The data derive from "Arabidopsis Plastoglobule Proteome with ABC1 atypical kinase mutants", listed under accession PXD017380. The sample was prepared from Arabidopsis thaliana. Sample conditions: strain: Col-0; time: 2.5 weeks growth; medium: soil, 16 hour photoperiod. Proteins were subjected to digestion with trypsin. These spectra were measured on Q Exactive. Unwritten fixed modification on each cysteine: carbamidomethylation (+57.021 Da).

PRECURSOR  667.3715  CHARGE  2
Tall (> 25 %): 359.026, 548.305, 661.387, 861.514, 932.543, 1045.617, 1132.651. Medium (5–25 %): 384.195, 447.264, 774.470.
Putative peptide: NSSLASLITSVNK
Reliability: 99%
Elemental formula: C56H100N16O21
Monoisotopic mass: 1332.7249 Da
Intensity explained: 92%
Backbone bonds with an ion: 8 of 12
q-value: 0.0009
Neutral mass: 1332.728 Da
Specificity: one end was not made by the enzyme
Peak annotations:
- 932.543: y9
- 861.514: y8
- 661.387: y6
- 1045.617: y10
- 1132.651: y11
- 548.305: y5
- 447.264: y4
- 774.470: y7
- 384.195: b4-H2O